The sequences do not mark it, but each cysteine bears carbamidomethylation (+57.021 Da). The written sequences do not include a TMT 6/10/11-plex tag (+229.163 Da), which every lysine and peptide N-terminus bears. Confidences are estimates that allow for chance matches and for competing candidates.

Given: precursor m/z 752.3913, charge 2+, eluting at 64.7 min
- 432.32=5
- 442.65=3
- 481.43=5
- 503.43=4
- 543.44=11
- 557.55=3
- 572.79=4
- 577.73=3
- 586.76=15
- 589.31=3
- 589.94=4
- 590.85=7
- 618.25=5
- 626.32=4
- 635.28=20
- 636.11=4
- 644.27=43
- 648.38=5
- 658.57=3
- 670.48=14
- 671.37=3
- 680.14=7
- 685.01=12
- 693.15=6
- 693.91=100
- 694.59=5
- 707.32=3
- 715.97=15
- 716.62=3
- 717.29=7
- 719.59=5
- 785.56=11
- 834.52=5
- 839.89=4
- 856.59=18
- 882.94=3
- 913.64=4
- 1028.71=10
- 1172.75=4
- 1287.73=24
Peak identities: 557.55: b3; 648.38: y7; 670.48: b4; 671.37: b4 iso1; 785.56: b5; 834.52: y9; 856.59: b6; 913.64: b7; 1028.71: b8; 1172.75: b10; 1287.73: b11
Best candidate: VLDIDAGDGSDVV 99%
Modified residues: only the fixed ones | Theoretical neutral mass: 1502.7667 Da | Explained intensity: 24% | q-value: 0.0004 | From protein: Large ribosomal subunit protein bL21m (PCAL00307_LOCUS22142, A0A7S4A813) | Position in protein: 148-160 | Organism: Pelagomonas calceolata | Residues whose order the peaks leave open: V1-D3, G9-S10

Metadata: Source species: Pelagomonas calceolata. Sample details: strain: CCMP1756; material: cells; medium: Aquil synthetic seawater; mixed conditions: iron replete, deplete and resupply at high and low light, day and night, plus pooled reference; fraction: 9. The peptides come from proteins digested with trypsin. Fragmentation was carried out by CID, with LTQ Orbitrap Velos as the instrument. Expect fragment mass errors of up to 0.5 m/z.